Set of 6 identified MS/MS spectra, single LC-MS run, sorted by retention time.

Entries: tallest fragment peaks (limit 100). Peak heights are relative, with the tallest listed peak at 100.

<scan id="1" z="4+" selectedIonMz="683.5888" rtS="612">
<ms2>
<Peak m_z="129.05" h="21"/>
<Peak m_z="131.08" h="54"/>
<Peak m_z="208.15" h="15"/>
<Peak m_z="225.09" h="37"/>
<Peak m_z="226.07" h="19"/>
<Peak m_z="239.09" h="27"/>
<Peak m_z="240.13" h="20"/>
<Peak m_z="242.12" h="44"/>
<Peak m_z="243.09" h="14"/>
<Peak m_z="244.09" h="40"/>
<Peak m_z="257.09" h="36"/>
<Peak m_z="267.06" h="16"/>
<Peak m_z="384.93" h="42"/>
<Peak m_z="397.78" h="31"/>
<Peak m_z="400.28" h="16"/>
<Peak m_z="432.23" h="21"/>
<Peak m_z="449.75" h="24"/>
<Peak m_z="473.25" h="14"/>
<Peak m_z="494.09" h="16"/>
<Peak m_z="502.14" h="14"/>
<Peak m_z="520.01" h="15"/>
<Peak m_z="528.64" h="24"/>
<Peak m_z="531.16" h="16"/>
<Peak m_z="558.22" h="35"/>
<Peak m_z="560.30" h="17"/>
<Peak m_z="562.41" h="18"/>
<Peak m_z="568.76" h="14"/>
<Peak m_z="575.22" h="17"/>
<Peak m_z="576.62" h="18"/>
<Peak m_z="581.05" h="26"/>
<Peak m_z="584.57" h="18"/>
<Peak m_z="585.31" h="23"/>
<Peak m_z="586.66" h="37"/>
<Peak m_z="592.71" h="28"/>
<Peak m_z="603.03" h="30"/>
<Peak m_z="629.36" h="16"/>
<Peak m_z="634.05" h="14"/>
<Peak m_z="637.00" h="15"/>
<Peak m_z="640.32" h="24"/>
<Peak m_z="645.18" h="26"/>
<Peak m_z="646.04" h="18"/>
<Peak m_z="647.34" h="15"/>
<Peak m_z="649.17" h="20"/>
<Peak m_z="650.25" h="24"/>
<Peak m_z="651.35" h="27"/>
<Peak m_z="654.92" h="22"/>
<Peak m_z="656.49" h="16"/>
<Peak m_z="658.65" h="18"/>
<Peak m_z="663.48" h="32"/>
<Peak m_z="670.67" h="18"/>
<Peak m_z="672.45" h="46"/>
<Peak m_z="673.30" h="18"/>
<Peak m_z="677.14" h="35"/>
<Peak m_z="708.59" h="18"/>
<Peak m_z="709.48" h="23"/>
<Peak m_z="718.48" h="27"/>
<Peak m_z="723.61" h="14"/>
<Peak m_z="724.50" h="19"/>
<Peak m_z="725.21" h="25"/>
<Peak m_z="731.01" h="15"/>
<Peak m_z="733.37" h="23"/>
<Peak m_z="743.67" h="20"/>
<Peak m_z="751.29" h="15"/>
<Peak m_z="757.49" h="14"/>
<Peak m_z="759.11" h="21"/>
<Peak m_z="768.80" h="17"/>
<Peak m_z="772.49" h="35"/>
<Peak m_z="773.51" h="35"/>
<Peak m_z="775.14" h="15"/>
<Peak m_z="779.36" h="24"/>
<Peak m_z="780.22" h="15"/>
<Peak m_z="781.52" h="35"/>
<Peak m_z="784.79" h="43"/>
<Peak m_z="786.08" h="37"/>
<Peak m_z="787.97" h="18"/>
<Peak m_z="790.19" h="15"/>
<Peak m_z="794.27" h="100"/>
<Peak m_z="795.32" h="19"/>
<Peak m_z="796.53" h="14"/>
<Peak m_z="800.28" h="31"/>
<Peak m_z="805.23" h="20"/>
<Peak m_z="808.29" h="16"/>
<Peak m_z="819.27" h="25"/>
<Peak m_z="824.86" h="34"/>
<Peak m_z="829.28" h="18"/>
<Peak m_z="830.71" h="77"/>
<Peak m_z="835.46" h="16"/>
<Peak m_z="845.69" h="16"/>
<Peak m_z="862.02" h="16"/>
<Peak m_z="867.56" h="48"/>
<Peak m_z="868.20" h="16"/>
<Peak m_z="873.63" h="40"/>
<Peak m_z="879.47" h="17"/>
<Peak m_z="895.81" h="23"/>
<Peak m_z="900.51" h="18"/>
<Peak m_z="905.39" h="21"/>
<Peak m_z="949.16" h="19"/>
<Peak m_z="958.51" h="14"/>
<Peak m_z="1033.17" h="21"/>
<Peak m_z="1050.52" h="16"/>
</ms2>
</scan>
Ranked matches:
- LQSYAHVNQQQQQQQQPHQSTPK | 99%
Modifications: none; Error: +1.4 ppm; Observed mass: 2730.326 Da
Peak annotations: 244.09 (y2), 432.23 (y4), 560.30 (y5), 794.27 (y7), 397.78 (y7^2), 1050.52 (y9), 873.63 (y22^3), 242.12 (b2), 400.28 (b7^2), 585.31 (b10^2), 649.17 (b11^2), 129.05 (y1-18), 905.39 (b15^2 or y8-17), 795.32 (y7 13C)

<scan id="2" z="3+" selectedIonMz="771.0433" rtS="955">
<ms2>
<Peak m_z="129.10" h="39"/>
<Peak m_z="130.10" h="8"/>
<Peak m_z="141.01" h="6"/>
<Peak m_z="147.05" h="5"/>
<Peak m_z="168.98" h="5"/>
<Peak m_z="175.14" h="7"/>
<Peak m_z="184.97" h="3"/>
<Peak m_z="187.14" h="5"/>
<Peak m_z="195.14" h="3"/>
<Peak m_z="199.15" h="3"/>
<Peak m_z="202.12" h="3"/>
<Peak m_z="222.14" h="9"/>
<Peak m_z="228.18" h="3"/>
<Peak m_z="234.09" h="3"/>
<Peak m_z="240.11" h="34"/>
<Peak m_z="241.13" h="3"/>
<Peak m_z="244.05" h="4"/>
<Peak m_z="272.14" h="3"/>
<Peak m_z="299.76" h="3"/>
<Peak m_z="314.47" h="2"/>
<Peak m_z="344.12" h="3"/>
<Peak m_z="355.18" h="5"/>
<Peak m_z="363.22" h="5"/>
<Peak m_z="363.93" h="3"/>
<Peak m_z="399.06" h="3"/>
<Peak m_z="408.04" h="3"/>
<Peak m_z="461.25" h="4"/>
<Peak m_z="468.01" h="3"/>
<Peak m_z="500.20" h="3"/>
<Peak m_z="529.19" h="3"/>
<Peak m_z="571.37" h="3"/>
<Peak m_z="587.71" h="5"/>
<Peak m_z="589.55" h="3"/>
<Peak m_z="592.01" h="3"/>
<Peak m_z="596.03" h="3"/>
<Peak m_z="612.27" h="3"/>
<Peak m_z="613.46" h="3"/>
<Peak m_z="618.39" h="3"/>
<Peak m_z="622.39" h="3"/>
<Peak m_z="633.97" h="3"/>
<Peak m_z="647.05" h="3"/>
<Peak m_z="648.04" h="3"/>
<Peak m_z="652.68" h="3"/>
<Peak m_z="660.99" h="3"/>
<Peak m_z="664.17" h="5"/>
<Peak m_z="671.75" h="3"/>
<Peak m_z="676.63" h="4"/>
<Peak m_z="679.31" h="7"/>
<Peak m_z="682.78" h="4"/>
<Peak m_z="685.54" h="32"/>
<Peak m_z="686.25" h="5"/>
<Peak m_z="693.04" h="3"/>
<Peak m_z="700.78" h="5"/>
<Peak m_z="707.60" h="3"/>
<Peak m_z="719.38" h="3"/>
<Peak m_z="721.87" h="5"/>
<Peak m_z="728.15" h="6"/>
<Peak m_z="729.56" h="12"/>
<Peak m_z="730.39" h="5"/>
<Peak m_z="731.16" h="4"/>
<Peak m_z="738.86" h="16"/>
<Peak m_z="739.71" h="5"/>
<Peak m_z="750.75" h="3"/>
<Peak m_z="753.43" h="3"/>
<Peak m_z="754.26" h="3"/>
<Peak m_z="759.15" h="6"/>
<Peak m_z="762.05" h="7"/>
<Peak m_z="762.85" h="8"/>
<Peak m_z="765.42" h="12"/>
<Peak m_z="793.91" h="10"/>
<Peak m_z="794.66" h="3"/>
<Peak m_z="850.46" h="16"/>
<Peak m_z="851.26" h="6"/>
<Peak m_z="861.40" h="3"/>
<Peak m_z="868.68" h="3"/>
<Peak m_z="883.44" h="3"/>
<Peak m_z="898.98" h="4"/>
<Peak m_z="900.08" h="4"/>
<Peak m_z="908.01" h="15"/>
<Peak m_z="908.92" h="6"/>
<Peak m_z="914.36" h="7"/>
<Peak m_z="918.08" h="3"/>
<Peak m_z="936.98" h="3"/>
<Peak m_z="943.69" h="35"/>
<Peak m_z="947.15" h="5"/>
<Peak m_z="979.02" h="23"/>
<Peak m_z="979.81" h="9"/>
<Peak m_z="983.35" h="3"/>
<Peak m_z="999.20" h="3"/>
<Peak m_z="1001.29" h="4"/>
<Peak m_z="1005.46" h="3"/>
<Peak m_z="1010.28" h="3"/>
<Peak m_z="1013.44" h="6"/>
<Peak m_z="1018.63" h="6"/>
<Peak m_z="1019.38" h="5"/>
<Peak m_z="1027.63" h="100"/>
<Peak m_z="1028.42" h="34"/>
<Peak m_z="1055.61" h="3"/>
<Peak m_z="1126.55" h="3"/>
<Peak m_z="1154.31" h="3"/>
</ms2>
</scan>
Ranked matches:
- EKPAADLESSVLTDEERHER | 99%
Modifications: none; Error: -0.3 ppm; Observed mass: 2310.108 Da
Peak annotations: 175.14 (y1), 729.56 (y12^2), 850.46 (y14^2), 908.01 (y15^2), 943.69 (y16^2), 979.02 (y17^2), 1027.63 (y18^2), 355.18 (b3), 612.27 (b6), 240.11 (b2-18), 685.54 (y18^3 or y11^2), 765.42 (precursor-18^3)

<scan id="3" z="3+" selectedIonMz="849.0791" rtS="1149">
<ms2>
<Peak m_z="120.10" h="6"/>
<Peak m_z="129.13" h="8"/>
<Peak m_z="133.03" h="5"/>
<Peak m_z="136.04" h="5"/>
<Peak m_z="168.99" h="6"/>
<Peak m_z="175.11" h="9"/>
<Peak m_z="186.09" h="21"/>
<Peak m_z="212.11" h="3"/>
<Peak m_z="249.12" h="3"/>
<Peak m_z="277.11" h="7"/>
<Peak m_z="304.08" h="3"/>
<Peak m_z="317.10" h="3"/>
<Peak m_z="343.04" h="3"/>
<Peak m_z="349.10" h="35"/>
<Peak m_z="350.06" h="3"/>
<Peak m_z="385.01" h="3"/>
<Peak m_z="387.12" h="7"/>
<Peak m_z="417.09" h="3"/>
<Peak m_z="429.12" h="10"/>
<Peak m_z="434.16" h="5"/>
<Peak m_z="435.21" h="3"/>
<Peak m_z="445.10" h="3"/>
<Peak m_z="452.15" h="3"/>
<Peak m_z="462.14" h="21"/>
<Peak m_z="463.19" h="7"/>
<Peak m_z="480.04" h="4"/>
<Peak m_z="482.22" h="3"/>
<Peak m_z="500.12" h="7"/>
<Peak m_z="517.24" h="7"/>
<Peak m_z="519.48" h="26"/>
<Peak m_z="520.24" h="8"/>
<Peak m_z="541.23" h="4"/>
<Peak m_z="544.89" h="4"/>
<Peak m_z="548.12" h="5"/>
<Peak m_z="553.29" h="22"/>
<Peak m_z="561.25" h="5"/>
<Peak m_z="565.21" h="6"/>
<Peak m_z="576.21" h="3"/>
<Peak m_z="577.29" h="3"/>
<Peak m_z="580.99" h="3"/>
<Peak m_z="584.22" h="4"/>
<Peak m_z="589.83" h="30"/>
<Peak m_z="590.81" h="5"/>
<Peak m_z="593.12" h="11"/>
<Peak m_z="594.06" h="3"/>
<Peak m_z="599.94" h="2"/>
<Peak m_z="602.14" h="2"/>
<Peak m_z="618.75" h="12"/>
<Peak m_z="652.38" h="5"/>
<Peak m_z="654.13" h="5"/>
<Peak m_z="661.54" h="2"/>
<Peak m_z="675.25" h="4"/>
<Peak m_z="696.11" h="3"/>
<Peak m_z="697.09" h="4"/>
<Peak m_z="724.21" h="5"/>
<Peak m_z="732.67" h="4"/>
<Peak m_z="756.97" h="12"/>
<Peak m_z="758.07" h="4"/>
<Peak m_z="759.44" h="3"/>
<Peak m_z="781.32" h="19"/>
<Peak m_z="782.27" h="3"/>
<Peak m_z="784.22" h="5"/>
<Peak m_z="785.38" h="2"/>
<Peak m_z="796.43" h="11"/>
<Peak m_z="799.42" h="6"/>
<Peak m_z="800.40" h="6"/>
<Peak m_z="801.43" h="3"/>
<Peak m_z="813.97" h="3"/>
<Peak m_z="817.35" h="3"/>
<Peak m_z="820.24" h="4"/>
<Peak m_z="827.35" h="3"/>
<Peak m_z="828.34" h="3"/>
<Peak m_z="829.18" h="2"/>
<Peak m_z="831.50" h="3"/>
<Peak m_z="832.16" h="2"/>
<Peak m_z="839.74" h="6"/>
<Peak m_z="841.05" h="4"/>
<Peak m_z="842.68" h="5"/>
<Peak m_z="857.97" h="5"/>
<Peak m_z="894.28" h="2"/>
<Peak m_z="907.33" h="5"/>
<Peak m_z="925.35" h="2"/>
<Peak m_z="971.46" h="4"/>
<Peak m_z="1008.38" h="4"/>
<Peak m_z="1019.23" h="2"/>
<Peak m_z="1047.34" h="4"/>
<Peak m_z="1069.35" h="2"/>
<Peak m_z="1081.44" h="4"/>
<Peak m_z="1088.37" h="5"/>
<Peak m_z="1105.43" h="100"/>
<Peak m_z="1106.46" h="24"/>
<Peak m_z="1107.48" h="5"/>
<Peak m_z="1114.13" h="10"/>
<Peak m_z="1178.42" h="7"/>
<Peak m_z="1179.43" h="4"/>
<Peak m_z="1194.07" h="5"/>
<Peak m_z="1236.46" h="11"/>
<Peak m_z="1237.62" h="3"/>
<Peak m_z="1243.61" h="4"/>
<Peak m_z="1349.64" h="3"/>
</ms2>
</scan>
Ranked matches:
- SAC[+57.0215]GDLNILHSAKPPSISSSSSSSR | 98%
Modifications: carbamidomethylation on C3; Error: -3.3 ppm; Observed mass: 2544.215 Da
Peak annotations: 175.11 (y1), 349.10 (y3), 784.22 (y8), 1178.42 (y12), 589.83 (y12^2), 857.97 (y17^2), 971.46 (y19^2), 1114.13 (y22^2), 1194.07 (y23^2), 796.43 (y23^3), 781.32 (b15^2), 593.12 (y6-17), 1105.43 (y22-18^2 or y22-17^2), 350.06 (y3 13C), 594.06 (y6-17 13C), 785.38 (y8 13C), 1179.43 (y12 13C)

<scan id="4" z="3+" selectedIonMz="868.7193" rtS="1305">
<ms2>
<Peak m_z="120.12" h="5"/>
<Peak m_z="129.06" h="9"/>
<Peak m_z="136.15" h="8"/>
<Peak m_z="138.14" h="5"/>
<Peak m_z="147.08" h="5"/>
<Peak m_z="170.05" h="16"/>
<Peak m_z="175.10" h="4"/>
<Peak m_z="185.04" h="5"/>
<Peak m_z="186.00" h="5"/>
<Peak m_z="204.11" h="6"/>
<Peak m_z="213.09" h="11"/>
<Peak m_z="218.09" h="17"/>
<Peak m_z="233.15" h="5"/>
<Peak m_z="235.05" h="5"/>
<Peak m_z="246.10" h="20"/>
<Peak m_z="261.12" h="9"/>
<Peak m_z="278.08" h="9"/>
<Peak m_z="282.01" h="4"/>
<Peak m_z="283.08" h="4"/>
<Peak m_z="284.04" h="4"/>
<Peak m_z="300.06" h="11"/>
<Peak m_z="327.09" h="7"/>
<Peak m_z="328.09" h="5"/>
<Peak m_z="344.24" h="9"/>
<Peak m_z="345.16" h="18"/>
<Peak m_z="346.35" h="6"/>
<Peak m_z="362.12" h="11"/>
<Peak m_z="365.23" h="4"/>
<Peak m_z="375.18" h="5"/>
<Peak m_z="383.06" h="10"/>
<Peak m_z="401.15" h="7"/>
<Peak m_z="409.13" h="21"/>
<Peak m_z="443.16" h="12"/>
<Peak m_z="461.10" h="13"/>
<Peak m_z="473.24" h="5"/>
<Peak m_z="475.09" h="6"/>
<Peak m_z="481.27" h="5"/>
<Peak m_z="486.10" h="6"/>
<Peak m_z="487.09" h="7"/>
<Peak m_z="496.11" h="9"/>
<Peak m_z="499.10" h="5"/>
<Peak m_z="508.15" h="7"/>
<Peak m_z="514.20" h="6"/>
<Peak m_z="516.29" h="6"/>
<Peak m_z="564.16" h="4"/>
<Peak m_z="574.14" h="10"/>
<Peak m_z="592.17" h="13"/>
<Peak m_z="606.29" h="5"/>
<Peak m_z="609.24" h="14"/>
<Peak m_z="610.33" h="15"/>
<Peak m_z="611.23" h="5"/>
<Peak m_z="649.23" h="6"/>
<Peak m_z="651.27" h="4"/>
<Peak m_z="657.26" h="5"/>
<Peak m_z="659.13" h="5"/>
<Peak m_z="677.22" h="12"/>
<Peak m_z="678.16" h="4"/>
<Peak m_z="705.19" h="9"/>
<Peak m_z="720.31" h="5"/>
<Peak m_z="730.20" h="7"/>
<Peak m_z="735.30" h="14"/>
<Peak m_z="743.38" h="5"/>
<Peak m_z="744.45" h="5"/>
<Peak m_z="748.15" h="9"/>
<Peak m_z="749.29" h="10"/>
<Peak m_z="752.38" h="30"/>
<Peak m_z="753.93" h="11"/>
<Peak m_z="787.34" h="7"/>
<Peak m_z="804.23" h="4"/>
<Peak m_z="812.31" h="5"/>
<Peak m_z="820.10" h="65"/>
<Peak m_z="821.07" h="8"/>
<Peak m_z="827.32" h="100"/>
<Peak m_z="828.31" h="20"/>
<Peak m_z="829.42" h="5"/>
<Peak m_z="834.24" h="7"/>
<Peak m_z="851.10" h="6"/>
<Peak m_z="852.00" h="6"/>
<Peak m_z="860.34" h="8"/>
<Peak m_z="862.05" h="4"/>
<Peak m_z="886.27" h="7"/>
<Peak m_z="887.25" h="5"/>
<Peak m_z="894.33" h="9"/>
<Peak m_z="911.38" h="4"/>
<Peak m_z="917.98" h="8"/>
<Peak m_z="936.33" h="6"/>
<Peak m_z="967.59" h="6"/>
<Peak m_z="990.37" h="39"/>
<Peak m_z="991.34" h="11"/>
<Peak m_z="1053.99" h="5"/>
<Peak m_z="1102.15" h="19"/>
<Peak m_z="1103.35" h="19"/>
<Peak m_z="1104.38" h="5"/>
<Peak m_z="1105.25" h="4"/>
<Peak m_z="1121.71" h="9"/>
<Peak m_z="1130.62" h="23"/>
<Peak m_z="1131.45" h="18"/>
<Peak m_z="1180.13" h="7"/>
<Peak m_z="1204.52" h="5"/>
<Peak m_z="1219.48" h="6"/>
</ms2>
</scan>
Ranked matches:
- NMVGPGDVDEELEPEVKDEC[+57.0215]NTK | 99%
Modifications: carbamidomethylation on C20; Error: -0.2 ppm; Observed mass: 2603.136 Da
Peak annotations: 147.08 (y1), 362.12 (y3), 651.27 (y5), 894.33 (y7), 1219.48 (y10), 610.33 (y10^2), 574.14 (y14^3), 917.98 (y15^2), 967.59 (y16^2), 1102.15 (y19^2), 735.30 (y19^3), 1130.62 (y20^2), 1180.13 (y21^2), 246.10 (b2), 345.16 (b3), 499.10 (b5), 129.06 (y1-18), 344.24 (y3-18), 749.29 (y6-17), 481.27 (b5-18), 752.38 (b8-18), 218.09 (a2), 1121.71 (y20-18^2 or b20^2)

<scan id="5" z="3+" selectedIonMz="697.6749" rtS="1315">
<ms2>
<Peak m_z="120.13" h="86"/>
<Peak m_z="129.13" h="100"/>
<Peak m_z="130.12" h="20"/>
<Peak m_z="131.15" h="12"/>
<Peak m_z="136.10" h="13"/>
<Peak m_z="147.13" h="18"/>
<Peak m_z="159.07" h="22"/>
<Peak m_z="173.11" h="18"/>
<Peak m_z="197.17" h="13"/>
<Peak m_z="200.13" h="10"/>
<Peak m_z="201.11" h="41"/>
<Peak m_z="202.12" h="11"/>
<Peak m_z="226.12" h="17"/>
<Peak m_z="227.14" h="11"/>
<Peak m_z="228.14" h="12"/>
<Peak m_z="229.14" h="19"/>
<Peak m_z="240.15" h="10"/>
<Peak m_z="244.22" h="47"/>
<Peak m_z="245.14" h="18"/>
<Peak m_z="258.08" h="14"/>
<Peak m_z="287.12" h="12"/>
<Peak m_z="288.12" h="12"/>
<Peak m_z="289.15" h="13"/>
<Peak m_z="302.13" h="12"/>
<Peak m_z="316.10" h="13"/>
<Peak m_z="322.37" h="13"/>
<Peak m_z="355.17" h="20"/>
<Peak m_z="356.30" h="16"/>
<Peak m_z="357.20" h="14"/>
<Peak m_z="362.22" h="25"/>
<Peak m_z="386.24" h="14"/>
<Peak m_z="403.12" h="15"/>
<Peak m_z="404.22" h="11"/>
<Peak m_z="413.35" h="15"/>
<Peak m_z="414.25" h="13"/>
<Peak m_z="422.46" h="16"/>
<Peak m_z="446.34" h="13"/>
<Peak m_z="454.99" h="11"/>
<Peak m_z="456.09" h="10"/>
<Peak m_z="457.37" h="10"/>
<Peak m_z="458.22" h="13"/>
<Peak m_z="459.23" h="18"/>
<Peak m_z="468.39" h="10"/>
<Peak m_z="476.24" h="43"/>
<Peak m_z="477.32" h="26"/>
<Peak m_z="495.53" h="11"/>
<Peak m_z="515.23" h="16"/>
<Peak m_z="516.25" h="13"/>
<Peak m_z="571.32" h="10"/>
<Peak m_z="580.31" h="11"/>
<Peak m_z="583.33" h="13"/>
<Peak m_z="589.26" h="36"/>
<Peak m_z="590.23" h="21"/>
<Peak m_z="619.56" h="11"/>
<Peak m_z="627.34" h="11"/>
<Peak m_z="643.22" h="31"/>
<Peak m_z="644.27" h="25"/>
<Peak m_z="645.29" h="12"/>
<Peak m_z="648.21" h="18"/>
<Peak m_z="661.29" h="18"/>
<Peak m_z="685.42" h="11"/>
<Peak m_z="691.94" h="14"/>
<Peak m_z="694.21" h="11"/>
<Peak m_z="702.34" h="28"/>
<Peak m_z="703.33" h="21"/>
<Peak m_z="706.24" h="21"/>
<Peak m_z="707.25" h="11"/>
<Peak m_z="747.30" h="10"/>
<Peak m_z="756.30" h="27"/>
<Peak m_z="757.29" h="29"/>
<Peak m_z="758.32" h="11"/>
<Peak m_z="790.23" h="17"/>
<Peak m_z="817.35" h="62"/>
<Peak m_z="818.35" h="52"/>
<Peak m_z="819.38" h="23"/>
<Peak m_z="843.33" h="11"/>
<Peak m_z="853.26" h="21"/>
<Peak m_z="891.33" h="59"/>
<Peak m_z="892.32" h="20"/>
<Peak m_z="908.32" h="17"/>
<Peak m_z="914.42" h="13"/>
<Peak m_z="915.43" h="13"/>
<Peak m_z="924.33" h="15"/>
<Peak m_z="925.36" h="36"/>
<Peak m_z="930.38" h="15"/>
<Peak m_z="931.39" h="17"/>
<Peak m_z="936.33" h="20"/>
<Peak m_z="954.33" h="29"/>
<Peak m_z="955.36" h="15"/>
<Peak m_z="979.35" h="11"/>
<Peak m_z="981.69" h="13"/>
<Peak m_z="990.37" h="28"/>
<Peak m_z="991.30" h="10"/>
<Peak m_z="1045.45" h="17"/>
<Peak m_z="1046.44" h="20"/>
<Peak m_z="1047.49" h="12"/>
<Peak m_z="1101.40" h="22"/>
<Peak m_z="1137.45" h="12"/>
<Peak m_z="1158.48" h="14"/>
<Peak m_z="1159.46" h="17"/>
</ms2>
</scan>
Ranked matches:
- KIGDEYFTFVTEC[+57.0215]KEPK | 99%
Modifications: carbamidomethylation on C13; Error: -0.1 ppm; Observed mass: 2090.003 Da
Peak annotations: 147.13 (y1), 244.22 (y2), 661.29 (y5), 790.23 (y6), 891.33 (y7), 990.37 (y8), 1137.45 (y9), 925.36 (y15^2), 706.24 (b6), 853.26 (b7), 954.33 (b8), 1101.40 (b9), 924.33 (b15^2), 936.33 (b8-18), 120.13 (imm(F)), 136.10 (imm(Y)), 707.25 (b6 13C), 892.32 (y7 13C), 955.36 (b8 13C), 991.30 (y8 13C)

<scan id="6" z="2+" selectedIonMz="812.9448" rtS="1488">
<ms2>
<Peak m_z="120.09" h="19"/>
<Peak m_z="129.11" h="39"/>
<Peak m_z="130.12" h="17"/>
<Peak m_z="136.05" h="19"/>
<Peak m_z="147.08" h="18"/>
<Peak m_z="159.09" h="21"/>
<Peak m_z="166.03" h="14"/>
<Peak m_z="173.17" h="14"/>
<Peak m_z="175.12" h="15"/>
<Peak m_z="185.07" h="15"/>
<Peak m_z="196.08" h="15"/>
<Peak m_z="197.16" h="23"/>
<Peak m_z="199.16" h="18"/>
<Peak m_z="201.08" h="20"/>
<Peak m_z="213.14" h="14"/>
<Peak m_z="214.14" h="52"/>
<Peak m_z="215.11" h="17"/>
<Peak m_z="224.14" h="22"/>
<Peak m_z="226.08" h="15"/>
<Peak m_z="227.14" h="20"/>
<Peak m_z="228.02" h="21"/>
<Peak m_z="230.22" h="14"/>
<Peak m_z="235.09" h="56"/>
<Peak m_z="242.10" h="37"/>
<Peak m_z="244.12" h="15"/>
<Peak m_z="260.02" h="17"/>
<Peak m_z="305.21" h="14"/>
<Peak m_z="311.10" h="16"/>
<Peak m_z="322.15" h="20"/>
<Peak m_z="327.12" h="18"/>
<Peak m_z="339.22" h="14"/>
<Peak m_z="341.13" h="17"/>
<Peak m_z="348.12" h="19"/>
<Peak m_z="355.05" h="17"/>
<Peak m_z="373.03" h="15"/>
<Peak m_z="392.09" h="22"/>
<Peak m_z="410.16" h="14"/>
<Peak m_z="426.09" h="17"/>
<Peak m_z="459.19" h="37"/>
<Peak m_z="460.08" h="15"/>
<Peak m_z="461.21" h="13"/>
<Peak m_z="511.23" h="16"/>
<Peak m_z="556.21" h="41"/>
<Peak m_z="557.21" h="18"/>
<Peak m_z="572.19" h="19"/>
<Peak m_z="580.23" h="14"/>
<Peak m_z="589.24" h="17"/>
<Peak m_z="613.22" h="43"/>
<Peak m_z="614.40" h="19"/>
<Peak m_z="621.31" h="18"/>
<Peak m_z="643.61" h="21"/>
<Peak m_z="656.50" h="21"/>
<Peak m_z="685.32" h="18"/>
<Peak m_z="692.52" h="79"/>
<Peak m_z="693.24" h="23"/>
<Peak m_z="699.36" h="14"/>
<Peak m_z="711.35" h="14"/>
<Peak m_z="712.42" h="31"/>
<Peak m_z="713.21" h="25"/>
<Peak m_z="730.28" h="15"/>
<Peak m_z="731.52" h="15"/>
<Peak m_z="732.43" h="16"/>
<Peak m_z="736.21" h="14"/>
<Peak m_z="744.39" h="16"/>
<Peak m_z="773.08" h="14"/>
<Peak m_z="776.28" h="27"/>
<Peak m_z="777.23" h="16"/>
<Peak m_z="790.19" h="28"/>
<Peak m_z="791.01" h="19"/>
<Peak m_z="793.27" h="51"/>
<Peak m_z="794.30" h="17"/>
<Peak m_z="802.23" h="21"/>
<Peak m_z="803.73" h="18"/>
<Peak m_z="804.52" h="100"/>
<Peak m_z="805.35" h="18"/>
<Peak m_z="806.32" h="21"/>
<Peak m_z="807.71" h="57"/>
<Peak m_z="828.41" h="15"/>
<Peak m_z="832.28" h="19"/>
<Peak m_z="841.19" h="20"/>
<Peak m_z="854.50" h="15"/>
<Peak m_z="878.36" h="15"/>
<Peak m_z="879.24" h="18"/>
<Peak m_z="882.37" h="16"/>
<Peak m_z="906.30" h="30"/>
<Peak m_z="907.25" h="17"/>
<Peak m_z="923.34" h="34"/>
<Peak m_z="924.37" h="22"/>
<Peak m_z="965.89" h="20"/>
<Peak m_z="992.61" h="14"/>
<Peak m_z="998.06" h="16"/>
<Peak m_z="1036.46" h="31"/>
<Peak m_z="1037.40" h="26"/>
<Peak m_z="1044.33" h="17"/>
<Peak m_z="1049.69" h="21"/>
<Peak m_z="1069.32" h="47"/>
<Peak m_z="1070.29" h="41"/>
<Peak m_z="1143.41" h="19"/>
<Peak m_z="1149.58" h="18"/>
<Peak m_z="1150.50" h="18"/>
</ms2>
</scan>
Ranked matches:
- QLPHLLFYGPPGTGK | 99%
Modifications: none; Error: -1.4 ppm; Observed mass: 1623.875 Da
Peak annotations: 147.08 (y1), 305.21 (y3), 459.19 (y5), 556.21 (y6), 613.22 (y7), 776.28 (y8), 923.34 (y9), 1036.46 (y10), 1149.58 (y11), 692.52 (y13^2), 242.10 (b2), 339.22 (b3), 589.24 (b5), 129.11 (y1-18), 906.30 (y9-17), 224.14 (b2-18), 322.15 (b3-17), 572.19 (b5-17), 685.32 (b6-17), 214.14 (a2), 311.10 (a3), 120.09 (imm(F)), 136.05 (imm(Y)), 460.08 (y5 13C), 557.21 (y6 13C), 614.40 (y7 13C), 777.23 (y8 13C), 907.25 (y9-17 13C), 924.37 (y9 13C), 1037.40 (y10 13C)

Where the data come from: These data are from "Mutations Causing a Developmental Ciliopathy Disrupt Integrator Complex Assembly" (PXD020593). The study covers Drosophila melanogaster and Homo sapiens. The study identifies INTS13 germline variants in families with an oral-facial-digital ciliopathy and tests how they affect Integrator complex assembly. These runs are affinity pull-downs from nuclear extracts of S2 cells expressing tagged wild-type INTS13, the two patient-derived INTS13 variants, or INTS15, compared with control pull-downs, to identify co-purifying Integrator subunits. Conditions of this sample: strain: S2. Proteins were cut into peptides with trypsin. Instrument: Orbitrap Fusion. Fragment tolerance: 0.5 m/z.